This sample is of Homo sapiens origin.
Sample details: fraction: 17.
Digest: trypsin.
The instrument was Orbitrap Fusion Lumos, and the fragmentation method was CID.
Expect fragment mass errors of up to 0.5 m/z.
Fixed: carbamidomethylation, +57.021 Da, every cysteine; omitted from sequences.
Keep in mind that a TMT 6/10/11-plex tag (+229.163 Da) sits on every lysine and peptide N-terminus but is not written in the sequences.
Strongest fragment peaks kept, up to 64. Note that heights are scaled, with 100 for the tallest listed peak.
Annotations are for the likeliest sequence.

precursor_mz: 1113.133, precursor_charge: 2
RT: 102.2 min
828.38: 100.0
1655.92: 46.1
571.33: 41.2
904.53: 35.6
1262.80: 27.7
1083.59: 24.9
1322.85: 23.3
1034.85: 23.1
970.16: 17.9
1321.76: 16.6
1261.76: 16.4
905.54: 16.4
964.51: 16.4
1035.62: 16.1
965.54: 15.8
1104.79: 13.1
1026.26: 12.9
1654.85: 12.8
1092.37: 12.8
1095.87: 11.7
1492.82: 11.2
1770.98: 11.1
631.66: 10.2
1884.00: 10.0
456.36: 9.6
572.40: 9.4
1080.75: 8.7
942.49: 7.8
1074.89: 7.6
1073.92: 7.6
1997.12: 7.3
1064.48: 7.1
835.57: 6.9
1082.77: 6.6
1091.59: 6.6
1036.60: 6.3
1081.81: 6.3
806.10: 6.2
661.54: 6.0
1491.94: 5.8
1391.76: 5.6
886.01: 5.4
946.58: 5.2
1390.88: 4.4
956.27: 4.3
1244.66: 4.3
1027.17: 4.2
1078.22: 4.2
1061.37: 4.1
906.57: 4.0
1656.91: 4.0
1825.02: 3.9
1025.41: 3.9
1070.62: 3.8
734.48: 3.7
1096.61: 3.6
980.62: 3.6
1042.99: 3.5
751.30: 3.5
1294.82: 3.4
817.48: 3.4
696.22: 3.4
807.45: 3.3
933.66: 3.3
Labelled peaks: 904.53 y7 | 1261.76 y8 | 631.66 y8 2+ | 1491.94 y10 | 1654.85 y11 | 828.38 y11 2+ | 456.36 b2 | 571.33 b3 | 734.48 b4 | 835.57 b5 | 964.51 b6 | 1321.76 b7 | 1026.26 b13 2+ | 1244.66 y8-NH3 | 817.48 b5-H2O | 946.58 b6-H2O | 572.40 b3 isotope | 905.54 y7 isotope
Possible peptides:
- LLDYTEKPLYENLR (prob. 99%)
Modified residues: only the fixed ones | Elemental formula: C97[13C]8H167N21[15N]2O29 | Calculated monoisotopic mass: 2224.2509 Da | Backbone bonds with an ion: 7 of 13 | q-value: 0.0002 | From protein: Serine/threonine-protein kinase VRK1 (VRK1, Q99986) | Residues: 308-321 | Protein's organism: Homo sapiens | Neutral mass: 2224.251 Da